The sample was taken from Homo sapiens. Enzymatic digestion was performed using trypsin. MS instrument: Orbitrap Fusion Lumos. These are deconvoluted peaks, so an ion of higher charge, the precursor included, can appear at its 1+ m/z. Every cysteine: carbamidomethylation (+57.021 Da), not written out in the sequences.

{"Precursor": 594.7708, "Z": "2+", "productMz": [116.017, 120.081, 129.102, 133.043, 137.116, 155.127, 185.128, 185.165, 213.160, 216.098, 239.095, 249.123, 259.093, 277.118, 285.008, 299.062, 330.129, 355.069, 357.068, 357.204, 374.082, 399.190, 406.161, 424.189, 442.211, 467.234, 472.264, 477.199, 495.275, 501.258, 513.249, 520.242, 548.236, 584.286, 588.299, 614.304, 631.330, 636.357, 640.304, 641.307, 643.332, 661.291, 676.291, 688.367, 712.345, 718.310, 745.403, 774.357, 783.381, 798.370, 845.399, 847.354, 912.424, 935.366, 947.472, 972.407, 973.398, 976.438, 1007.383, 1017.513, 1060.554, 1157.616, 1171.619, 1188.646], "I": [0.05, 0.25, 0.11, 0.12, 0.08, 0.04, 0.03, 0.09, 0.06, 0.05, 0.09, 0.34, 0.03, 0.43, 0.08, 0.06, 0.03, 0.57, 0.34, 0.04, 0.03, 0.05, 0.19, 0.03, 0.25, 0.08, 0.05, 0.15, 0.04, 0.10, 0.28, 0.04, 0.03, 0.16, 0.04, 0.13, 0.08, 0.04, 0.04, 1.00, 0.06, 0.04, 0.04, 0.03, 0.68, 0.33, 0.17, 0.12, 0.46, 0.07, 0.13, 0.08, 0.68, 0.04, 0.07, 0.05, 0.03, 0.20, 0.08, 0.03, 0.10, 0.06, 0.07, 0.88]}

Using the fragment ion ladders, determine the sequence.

The neutral mass calculated from the precursor m/z 594.7708 and charge 2+ is 1187.527 Da.

y ladder from the C-terminus, baseline water + proton = 19.018:
y1 185.128: +166.110 = R(+10.01)
y3 442.211: +257.083 = possibly C(+57.02) + P, or E + Q (order not shown)
y4 513.249: +71.038 = A
y5 584.286: +71.037 = A
y6 641.307: +57.021 = G
y7 712.345: +71.038 = A
y8 783.381: +71.036 = A
y9 912.424: +129.043 = E
Intact peptide (MH+) less the final y ion: 276.11 = possibly E + F (order not shown)

Reading from the N-terminal end, the b series starts at a proton (1.007):
b2 277.118: +276.111 = possibly E + F (order not shown)
b3 406.161: +129.043 = E
b4 477.199: +71.038 = A
b5 548.236: +71.037 = A
b(n) 676.291: +128.055 = possibly Q, or A + G (order not shown)

Combined: [276.111 Da]EAAGAA[257.083 Da]R[Label:13C(6)15N(4)]. These steps give only the mass of each gap.

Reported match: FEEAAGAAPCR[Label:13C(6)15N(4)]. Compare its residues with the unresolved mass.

276.111 Da is FE, whose residues add up to 276.111.
257.083 Da is PC[Carbamidomethyl], whose residues add up to 257.083.
Whole peptide: calculated 1187.527 Da, measured 1187.527.

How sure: firm, 99%
Fragment ions:
* 120.081 = imm(F)
* 133.043 = imm(C(cam))
* 185.128 = y1
* 249.123 = a2
* 259.093 = int(EE)
* 277.118 = b2
* 330.129 = int(EEA)
* 406.161 = b3
* 442.211 = y3
* 477.199 = b4
* 513.249 = y4
* 520.242 = a5
* 548.236 = b5
* 584.286 = y5
* 641.307 = y6
* 676.291 = b7
* 712.345 = y7
* 783.381 = y8
* 912.424 = y9